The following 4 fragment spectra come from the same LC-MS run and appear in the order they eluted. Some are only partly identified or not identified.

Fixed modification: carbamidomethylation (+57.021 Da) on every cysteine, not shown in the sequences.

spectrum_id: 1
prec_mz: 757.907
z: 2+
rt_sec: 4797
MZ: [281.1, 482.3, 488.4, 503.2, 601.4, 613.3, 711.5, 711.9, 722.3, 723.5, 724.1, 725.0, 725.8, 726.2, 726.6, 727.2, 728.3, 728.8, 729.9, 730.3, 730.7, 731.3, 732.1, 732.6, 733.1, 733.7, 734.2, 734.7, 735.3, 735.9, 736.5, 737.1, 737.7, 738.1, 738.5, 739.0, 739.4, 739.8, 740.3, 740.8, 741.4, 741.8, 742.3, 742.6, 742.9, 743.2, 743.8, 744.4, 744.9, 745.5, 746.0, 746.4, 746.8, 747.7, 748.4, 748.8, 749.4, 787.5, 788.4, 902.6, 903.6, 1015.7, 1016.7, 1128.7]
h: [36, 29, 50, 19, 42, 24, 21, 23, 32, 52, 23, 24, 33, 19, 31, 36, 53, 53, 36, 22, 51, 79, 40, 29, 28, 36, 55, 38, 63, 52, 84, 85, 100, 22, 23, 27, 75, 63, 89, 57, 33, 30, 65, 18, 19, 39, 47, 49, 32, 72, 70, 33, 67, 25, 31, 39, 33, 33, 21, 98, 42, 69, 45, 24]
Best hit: EGAELIDSVLDVVR (very likely)
Formula: C65H111N17O24 | Bond coverage: 6 of 13 | Termini: one end was not made by the enzyme
Fragment assignments:
* 482.3 = b5-H2O
* 488.4 = y4
* 601.4 = y5
* 613.3 = b6
* 748.8 = precursor-H2O 2+
* 787.5 = y7
* 788.4 = y7 M+1
* 902.6 = y8
* 903.6 = y8 M+1
* 1015.7 = y9
* 1016.7 = y9 M+1
* 1128.7 = y10

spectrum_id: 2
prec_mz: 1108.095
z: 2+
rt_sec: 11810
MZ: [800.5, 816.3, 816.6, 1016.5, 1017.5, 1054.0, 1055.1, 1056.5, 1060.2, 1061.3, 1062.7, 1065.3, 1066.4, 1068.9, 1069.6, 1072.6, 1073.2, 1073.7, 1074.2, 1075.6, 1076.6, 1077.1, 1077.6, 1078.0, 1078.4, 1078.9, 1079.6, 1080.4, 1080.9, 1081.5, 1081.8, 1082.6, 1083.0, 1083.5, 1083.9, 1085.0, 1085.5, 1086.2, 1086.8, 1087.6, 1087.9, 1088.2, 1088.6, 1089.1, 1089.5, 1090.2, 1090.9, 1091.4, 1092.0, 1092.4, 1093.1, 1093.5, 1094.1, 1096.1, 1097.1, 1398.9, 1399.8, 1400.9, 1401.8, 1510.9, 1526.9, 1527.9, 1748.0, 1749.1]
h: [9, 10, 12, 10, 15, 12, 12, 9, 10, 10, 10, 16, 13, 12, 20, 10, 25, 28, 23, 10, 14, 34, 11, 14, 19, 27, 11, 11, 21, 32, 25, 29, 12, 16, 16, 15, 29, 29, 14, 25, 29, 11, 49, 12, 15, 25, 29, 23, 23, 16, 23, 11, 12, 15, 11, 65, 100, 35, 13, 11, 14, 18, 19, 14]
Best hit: IPSAVGYQPTLASDLGVLQER at M+1 (toss-up); alternatively IPSAVGYQPTLASDLGVLQ(+0.98)ER (long shot)
Fragment assignments under the best match:
* 816.6 = b8
* 1016.5 = y9
* 1069.6 = y10-H2O
* 1087.9 = y10
* 1398.9 = y13
* 1526.9 = y14

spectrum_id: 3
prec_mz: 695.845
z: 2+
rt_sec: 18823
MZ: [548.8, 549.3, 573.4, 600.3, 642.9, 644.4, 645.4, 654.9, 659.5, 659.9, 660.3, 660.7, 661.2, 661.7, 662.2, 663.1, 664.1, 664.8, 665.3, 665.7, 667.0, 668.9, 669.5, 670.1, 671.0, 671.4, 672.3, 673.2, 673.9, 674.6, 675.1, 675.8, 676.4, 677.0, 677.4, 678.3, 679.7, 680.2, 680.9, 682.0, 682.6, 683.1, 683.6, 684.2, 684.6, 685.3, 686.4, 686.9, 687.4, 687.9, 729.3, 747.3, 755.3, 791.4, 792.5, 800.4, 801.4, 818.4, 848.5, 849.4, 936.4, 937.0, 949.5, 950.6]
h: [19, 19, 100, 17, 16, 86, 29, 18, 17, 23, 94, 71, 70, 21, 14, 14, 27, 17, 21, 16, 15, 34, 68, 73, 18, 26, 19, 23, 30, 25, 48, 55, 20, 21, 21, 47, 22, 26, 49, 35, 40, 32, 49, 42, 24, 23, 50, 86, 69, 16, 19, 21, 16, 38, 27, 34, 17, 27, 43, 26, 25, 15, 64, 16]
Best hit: FFM(+15.99)TGFAPLTSR (near certain)
Formula: C65H95N15O17S | Bond coverage: 5 of 11 | Termini: one end was not made by the enzyme
Fragment assignments:
* 573.4 = y5
* 600.3 = b5
* 644.4 = y6
* 645.4 = y6 M+1
* 686.9 = precursor-H2O 2+
* 729.3 = b6-H2O
* 747.3 = b6
* 791.4 = y7
* 818.4 = b7
* 848.5 = y8
* 849.4 = y8 M+1
* 949.5 = y9
* 950.6 = y9 M+1

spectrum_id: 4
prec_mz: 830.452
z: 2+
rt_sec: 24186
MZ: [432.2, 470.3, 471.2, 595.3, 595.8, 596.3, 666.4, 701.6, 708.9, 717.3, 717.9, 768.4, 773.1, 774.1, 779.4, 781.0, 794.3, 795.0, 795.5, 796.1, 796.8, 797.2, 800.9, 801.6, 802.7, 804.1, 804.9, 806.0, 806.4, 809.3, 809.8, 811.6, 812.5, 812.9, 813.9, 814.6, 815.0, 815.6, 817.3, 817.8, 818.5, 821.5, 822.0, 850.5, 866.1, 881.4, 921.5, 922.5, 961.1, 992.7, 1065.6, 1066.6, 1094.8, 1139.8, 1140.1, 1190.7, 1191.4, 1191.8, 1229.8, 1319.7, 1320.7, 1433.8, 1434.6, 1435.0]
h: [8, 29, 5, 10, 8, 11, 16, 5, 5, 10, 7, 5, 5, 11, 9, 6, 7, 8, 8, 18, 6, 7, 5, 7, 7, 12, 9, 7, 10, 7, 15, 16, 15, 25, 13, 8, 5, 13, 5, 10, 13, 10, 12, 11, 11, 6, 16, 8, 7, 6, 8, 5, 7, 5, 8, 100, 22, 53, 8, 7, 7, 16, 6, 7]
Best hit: no peptide assigned

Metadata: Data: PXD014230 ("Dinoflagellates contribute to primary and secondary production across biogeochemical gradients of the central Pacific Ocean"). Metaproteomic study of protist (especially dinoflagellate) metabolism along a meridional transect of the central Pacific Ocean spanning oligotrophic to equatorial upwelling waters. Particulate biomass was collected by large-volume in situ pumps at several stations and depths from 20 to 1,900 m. The sample: organism: marine plankton community; material: particulate biomass on filter; setting: 500 m depth; station: 5. The proteins had been digested by trypsin. The mass spectrometer used for acquisition was Orbitrap Fusion. Fragment masses are of low resolution, good to about 0.5 m/z.